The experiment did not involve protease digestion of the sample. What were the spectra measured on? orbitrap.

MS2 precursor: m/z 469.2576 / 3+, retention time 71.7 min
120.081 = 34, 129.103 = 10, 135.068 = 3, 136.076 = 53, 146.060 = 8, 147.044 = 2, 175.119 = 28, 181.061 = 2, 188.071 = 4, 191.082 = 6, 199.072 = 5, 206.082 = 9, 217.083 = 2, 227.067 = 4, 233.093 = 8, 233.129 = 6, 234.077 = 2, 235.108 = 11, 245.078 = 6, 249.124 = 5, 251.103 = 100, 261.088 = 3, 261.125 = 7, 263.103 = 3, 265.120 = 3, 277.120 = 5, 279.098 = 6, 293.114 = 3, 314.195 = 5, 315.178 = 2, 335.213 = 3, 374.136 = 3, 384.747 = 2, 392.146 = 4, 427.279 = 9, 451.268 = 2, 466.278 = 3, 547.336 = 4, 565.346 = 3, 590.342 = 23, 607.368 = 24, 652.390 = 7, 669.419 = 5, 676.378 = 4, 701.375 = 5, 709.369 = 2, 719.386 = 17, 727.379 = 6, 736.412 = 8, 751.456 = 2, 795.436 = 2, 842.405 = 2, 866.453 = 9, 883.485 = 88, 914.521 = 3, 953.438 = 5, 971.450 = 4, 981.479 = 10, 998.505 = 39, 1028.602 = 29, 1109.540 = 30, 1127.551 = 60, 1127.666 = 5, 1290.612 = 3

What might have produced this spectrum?
DYVPYVPLRQR
Estimated confidence: confident
Could also be: none found

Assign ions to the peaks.
Y immonium (136.076) | y1 (175.119) | a2 (251.103) | b2-H2O (261.088) | b2 (279.098) | y5^2+ (335.213) | y6^2+ (384.747) | y7^2+ (466.278) | y5-NH3 (652.390) | y5 (669.419) | y6-NH3 (751.456) | y7-NH3 (914.521) | y8 (1028.602) | y9 (1127.666)
Likely co-fragmented peptide: DYEDFEYIRR (3+), giving y4 (607.368) | y5 (736.412) | y6 (883.485) | y7 (998.505) | y8 (1127.551) | y9 (1290.612)